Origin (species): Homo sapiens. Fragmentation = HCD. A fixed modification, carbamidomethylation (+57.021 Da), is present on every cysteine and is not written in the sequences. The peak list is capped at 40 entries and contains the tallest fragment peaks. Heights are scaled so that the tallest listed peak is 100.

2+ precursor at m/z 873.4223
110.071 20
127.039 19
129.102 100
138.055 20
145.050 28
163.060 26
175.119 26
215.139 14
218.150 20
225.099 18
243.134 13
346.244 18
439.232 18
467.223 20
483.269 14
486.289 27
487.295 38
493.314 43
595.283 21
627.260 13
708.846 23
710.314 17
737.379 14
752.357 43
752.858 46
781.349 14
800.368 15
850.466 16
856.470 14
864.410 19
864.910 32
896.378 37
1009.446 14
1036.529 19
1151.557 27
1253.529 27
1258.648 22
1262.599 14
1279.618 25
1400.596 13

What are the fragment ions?
129.10 [y1-H2O], 752.86 [y13(2+) iso1], 493.31 [y4], 752.36 [y13(2+)], 896.38 [b8], 864.91 [precursor-NH3(2+)], 1151.56 [y10], 1253.53 [b11], 1279.62 [y11], 708.85 [y12(2+)], 595.28 [b5], 467.22 [b4], 218.15 [y2], 110.07 [imm H], 864.41 [precursor-H2O(2+)], 1036.53 [y9], 346.24 [y3], 225.10 [int. SH], 439.23 [a4], 710.31 [b6], 850.47 [y7], 800.37 [b14(2+)], 1262.60 [y11-NH3], 737.38 [y6], 215.14 [a2], 781.35 [b7], 1400.60 [b12], 243.13 [b2], 627.26 [b11(2+)]

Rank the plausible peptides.
  LESHQDADIEDFKAK: 0.99

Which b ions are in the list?
b2, b4, b5, b6, b7, b8, b11, b12 and b14.